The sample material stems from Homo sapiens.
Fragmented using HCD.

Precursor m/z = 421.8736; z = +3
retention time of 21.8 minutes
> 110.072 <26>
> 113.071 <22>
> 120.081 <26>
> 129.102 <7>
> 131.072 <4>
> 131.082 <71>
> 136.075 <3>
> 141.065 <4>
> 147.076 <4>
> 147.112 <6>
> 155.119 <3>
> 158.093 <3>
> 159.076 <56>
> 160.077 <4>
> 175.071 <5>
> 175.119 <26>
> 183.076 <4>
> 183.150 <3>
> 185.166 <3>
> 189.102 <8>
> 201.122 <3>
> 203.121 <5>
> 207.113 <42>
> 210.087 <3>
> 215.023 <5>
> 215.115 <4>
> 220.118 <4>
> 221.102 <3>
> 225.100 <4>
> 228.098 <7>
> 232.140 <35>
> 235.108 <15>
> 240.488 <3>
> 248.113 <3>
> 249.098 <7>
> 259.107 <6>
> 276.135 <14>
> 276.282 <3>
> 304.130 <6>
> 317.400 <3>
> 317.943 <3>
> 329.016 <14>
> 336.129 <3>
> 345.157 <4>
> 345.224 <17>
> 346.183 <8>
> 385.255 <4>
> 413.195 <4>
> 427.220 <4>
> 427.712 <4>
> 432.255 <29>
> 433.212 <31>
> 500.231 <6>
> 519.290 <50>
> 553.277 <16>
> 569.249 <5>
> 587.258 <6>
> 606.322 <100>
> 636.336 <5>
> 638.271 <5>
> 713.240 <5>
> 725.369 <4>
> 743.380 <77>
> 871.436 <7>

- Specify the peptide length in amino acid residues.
  It contains 12 residues.

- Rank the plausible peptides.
  ASSFQHSSSLGR [99%]

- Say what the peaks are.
  110.072 -> immonium H, 120.081 -> immonium F, 131.082 -> a2, 141.065 -> b2-H2O, 147.076 -> internal SS-CO, 158.093 -> y1-NH3, 159.076 -> b2, 175.071 -> internal SS, 175.119 -> y1, 201.122 -> internal SL, 207.113 -> internal SF-CO, 215.115 -> y2-NH3, 225.100 -> internal HS, 228.098 -> b3-H2O, 232.140 -> y2, 235.108 -> internal SF, 276.135 -> internal FQ, 345.224 -> y3, 413.195 -> internal FQH, 427.220 -> y8-H2O 2+, 427.712 -> y8-NH3 2+, 432.255 -> y4, 519.290 -> y5, 553.277 -> y10 2+, 606.322 -> y6, 725.369 -> y7-H2O, 743.380 -> y7, 871.436 -> y8

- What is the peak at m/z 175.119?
  The ion at m/z 175.119 is y1, corresponding to the last residue (R), charge 1+.

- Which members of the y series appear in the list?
  y1, y2, y3, y4, y5, y6, y7, y8 and y10.

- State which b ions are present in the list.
  b2.

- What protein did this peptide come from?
  Nitric oxide-associated protein 1 (NOA1, Q8NC60), residues 39 to 50.